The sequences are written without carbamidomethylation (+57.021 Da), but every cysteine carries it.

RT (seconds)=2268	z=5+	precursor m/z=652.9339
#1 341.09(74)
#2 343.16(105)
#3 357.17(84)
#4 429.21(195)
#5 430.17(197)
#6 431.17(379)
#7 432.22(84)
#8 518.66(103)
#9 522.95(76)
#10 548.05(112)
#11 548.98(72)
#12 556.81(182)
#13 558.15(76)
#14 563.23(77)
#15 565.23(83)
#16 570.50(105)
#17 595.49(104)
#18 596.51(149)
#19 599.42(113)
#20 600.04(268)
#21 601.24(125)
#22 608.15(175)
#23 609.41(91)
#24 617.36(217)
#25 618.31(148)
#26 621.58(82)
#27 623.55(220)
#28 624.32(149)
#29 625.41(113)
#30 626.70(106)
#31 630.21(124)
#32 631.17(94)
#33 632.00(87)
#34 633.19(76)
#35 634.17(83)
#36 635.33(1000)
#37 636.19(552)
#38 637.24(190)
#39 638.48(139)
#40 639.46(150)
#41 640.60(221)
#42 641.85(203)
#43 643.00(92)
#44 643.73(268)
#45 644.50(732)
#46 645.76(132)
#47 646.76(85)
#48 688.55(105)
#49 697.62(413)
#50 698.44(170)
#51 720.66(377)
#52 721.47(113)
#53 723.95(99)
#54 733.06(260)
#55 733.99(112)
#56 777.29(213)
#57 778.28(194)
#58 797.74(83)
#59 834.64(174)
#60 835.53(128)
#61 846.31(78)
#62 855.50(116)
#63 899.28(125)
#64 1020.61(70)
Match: SDGKPCPPFKIVILDEADSM(ox)TSAAQAALRR - highly likely, 90%
Modified residues: oxidation on M20
Formula: C139H230N40O46S2
Backbone bonds with an ion: 7 of 29
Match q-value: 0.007
From protein: Replication factor C subunit 4 (RFC4, P35249)
Protein positions: 136-165
Precursor neutral mass: 3259.633 Da
Order taken from the database: S1-K10, I11-I13, L14-D15, D18-S19, T21-R30
Peaks accounted for:
  522.95 y10++
  558.15 b10++
  596.51 y11++
  697.62 y13++
  720.66 b13++
  733.06 y14++
  834.64 b15++
  899.28 b16++

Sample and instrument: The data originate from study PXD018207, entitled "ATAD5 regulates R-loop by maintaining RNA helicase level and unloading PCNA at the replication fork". The sample is from Homo sapiens. Experimental condition: strain: HEK293T; material: nuclear extract; treatment: bait Strep-tagII-ATAD5; extract: Strep-Tactin pull-down. Enzyme used for proteolysis: trypsin. The instrument was Orbitrap Fusion Lumos, and the fragmentation method was CID. Fragment masses are of low resolution, good to about 0.5 m/z.